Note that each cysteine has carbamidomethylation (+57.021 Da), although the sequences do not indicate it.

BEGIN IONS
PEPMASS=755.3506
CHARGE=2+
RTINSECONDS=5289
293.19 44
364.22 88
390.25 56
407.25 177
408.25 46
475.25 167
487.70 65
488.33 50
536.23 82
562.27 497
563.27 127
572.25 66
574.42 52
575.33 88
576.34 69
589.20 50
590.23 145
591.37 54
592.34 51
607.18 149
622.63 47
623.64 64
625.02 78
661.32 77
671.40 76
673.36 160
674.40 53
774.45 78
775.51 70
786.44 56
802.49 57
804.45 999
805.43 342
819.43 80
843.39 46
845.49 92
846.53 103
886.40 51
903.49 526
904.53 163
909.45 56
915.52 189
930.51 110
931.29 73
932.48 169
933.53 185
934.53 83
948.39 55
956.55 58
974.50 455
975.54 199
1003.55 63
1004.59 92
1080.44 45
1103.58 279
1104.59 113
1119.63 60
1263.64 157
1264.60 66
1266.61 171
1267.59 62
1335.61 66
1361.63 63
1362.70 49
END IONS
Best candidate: NEYEAVLESYHR, probability 99%
Modifications: none
Elemental formula: C66H96N18O23
Explained intensity: 68%
Bonds covered: 9 of 11
Source protein: GMP synthase [glutamine-hydrolyzing] (guaA, Q6MLD2)
Position in protein: 251-262
Protein's organism: Bdellovibrio bacteriovorus
Order taken from the database: N1-E2, Y10-H11
Annotation:
- b3-NH3, 390.25
- b3, 407.25
- b3 iso1, 408.25
- y3, 475.25
- y8^2+, 487.70
- b4, 536.23
- y4, 562.27
- y4 iso1, 563.27
- b5-H2O, 589.20
- b5-NH3, 590.23
- b5-NH3 iso1, 591.37
- b5, 607.18
- y5-H2O, 673.36
- y6-H2O, 786.44
- b7-NH3, 802.49
- y6, 804.45
- y6 iso1, 805.43
- b7, 819.43
- y7-NH3, 886.40
- y7, 903.49
- y7 iso1, 904.53
- b8-H2O, 930.51
- b8, 948.39
- y8-H2O, 956.55
- y8, 974.50
- y8 iso1, 975.54
- y9, 1103.58
- y9 iso1, 1104.59
- y10, 1266.61
- y10 iso1, 1267.59
- b11, 1335.61

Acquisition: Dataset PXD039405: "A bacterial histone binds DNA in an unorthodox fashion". Experimental condition: organism: Bdellovibrio bacteriovorus; material: cells; extract: sucrose gradient top fraction (soluble cytosolic proteins); method: LTQ Orbitrap Velos, CID, 120 min stepped gradient. The peptides come from proteins digested with trypsin. Fragmentation was done with CID. MS2 resolution: low (0.5 m/z tolerance).